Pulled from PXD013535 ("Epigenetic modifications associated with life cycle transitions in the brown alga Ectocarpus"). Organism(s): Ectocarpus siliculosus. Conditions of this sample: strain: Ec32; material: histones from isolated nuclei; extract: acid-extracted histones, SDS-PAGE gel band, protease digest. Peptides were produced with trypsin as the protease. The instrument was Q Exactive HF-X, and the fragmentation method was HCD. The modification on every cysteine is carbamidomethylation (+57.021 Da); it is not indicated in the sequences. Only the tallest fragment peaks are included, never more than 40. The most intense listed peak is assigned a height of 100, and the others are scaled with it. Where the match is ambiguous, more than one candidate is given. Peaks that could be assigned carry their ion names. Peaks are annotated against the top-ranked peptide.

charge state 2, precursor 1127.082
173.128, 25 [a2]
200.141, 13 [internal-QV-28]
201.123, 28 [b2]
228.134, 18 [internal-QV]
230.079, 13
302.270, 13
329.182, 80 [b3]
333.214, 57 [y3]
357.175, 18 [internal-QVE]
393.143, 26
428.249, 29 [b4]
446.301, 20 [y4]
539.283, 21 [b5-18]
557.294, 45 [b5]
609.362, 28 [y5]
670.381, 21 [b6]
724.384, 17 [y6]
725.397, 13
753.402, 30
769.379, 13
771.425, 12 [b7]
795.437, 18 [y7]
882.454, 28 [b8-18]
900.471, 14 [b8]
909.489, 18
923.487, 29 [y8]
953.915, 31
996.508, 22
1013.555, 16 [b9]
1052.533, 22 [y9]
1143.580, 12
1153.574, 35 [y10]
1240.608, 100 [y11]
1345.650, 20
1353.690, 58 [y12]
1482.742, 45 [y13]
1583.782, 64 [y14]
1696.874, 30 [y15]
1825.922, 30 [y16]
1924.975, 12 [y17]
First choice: SLQVELTELSTEQADYISVK (near certain, 99%)
Chemical formula: C98H161N23O37
Bond coverage: 16 of 19
Observed mass: 2252.149 Da
Residues whose order the peaks leave open: S1-L2, S18-K20